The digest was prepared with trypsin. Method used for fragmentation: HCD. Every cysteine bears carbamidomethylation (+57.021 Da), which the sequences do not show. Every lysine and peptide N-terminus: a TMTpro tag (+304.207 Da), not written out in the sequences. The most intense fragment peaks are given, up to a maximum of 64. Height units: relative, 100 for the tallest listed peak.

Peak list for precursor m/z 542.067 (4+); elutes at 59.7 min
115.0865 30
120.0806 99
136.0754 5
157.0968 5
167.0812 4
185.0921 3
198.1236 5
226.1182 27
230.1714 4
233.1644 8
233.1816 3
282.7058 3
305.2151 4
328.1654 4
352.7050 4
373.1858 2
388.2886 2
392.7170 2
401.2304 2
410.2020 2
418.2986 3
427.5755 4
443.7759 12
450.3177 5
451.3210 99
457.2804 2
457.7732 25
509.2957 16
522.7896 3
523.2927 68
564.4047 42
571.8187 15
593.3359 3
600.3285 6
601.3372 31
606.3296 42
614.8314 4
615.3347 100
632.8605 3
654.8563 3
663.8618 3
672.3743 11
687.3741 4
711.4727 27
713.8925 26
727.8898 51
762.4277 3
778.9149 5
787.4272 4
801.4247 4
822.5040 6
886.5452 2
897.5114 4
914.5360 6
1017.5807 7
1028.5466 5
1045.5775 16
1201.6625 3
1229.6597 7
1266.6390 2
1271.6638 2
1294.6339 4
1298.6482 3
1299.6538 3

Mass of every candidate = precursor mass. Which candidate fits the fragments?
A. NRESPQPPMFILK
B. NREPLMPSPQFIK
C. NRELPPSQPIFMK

It's B: NREPLMPSPQFIK.

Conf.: 99%
Interpreted peaks:
451.3210 → y1
564.4047 → y2
282.7058 → y2^2
711.4727 → y3
352.7050 → b3^2
401.2304 → b4^2
914.5360 → b5
457.7732 → b5^2
1045.5775 → b6
523.2927 → b6^2
571.8187 → b7^2
1229.6597 → b8
615.3347 → b8^2
663.8618 → b9^2
727.8898 → b10^2
801.4247 → b11^2
822.5040 → y4-NH3
787.4272 → y11-NH3^2
687.3741 → b3-NH3
392.7170 → b4-NH3^2
897.5114 → b5-NH3
1028.5466 → b6-NH3
606.3296 → b8-H2O^2
654.8563 → b9-H2O^2
886.5452 → a5
1017.5807 → a6
1201.6625 → a8
157.0968 → int(PS-CO)
167.0812 → int(PS-H2O)
185.0921 → int(PS)
198.1236 → int(PQ-CO)
226.1182 → int(PQ)
373.1858 → int(PQF)
410.2020 → int(PSPQ)
120.0806 → imm. F
305.2151 → intact tag